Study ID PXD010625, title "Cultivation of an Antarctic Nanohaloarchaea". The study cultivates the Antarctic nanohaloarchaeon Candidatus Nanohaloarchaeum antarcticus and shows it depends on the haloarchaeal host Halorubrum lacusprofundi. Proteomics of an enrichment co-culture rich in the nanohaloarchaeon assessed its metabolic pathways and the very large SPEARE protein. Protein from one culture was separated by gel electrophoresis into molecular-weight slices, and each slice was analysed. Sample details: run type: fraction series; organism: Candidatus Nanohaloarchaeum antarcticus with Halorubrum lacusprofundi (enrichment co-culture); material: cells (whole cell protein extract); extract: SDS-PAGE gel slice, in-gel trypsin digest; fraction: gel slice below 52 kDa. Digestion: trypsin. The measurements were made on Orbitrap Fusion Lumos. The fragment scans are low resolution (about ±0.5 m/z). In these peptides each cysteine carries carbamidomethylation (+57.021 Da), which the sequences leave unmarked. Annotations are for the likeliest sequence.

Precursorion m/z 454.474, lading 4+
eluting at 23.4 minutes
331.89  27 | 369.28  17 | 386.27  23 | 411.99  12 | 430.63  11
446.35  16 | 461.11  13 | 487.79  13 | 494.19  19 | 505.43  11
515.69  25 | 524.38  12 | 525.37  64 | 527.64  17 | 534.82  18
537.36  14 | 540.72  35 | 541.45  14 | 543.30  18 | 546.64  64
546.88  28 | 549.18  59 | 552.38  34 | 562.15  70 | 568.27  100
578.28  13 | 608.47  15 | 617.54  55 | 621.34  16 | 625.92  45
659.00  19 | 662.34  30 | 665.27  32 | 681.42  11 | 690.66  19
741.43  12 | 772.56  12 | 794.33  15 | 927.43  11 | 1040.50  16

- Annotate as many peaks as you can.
  369.28  y3
525.37  y5
662.34  y6
505.43  y9++
617.54  y11++
461.11  y12+++
772.56  y13++
515.69  y13+++
1040.50  b9
608.47  y11-H2O++
549.18  y10++ or y14+++
568.27  y15+++ or b10-H2O++

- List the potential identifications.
  IGTYM(ox)HSYALHGVHGR, 99%

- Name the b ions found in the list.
  b9.

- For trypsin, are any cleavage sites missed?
  No, none.

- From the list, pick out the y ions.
  y3, y5, y6, y9, y11, y12 and y13.